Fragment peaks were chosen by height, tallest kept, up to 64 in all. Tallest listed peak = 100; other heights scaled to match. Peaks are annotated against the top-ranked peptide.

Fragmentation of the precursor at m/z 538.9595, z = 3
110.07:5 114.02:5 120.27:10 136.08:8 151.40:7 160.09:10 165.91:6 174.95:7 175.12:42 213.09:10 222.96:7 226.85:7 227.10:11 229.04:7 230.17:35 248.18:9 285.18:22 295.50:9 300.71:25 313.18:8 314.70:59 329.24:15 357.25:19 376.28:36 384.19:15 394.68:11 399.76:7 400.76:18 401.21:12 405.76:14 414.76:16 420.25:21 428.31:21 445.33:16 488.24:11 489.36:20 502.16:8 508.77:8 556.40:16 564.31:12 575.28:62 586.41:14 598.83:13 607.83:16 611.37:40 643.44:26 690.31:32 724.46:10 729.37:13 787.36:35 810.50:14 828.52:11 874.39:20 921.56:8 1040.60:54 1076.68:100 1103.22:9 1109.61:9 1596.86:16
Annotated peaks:
m/z 175.12: y1
m/z 213.09: int PD
m/z 227.10: int PE
m/z 230.17: tag ion
m/z 314.70: b3²⁺
m/z 384.19: y3-NH3
m/z 401.21: y3
m/z 405.76: b5-H2O²⁺
m/z 414.76: b5²⁺
m/z 488.24: y4
m/z 564.31: b8²⁺
m/z 575.28: y5
m/z 598.83: b9-H2O²⁺
m/z 607.83: b9²⁺
m/z 611.37: b3-NH3
m/z 690.31: y6
m/z 724.46: b4-NH3
m/z 787.36: y7
m/z 810.50: b5-H2O
m/z 828.52: b5
m/z 874.39: y8
m/z 1040.60: b7
m/z 1109.61: b8-H2O
Best match: [TMT6plex]-RLEISPDSSPER
Chance of being right: 99%
Calculated mass: 1613.8576 Da | Mass error: -0.6 ppm | Precursor neutral mass: 1613.857 Da

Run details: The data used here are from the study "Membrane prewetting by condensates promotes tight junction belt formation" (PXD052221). The sample was sourced from Canis lupus familiaris. Experimental condition: strain: MDCK-II. Protease: trypsin. Note that the instrument was Orbitrap Fusion Lumos.